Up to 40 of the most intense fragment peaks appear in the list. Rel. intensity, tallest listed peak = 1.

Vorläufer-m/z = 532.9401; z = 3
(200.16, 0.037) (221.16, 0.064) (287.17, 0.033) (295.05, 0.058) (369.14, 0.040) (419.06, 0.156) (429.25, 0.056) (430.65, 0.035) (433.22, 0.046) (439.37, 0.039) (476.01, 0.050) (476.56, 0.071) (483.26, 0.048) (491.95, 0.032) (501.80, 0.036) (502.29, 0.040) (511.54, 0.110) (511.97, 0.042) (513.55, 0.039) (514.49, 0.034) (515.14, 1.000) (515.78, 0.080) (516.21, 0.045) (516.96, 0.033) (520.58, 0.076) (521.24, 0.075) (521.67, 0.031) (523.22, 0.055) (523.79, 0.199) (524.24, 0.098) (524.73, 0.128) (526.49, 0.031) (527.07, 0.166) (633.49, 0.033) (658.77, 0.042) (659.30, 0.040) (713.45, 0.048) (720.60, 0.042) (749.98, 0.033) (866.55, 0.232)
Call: VYKESQAASGFPNAK (fairly confident, 90%)
Modifications: none
Formula: C71H109N19O23
Calculated mass: 1595.7944 Da
Error: +2.6 ppm
Bonds covered: 3 of 14
Residues the ladder does not order: V1-E4, S5-A8, S9-G10, F11-K15
Fragment annotation:
(200.16, 0.037)(?) (221.16, 0.064)(?) (287.17, 0.033)(?) (295.05, 0.058)(?) (369.14, 0.040)(?) (419.06, 0.156)(?) (429.25, 0.056)(?) (430.65, 0.035)(?) (433.22, 0.046)(?) (439.37, 0.039)(b8²⁺) (476.01, 0.050)(?) (476.56, 0.071)(?) (483.26, 0.048)(?) (491.95, 0.032)(?) (501.80, 0.036)(?) (502.29, 0.040)(?) (511.54, 0.110)(b10²⁺) (511.97, 0.042)(?) (513.55, 0.039)(?) (514.49, 0.034)(?) (515.14, 1.000)(?) (515.78, 0.080)(?) (516.21, 0.045)(?) (516.96, 0.033)(?) (520.58, 0.076)(b4) (521.24, 0.075)(?) (521.67, 0.031)(?) (523.22, 0.055)(?) (523.79, 0.199)(?) (524.24, 0.098)(?) (524.73, 0.128)(?) (526.49, 0.031)(?) (527.07, 0.166)(precursor-H2O³⁺) (633.49, 0.033)(?) (658.77, 0.042)(?) (659.30, 0.040)(?) (713.45, 0.048)(?) (720.60, 0.042)(y7) (749.98, 0.033)(?) (866.55, 0.232)(?)

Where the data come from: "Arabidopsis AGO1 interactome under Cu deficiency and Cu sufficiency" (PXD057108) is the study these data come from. Organism of origin: Arabidopsis thaliana. Sample details: strain: Col-0; material: seedlings; time: 12 days growth; extract: Strep-Tactin affinity purification of TST-AGO1 complexes. Proteolytic enzyme: trypsin. Spectra were recorded on Orbitrap Fusion using CID fragmentation. Fragments were measured at unit resolution, so match them within 0.5 m/z.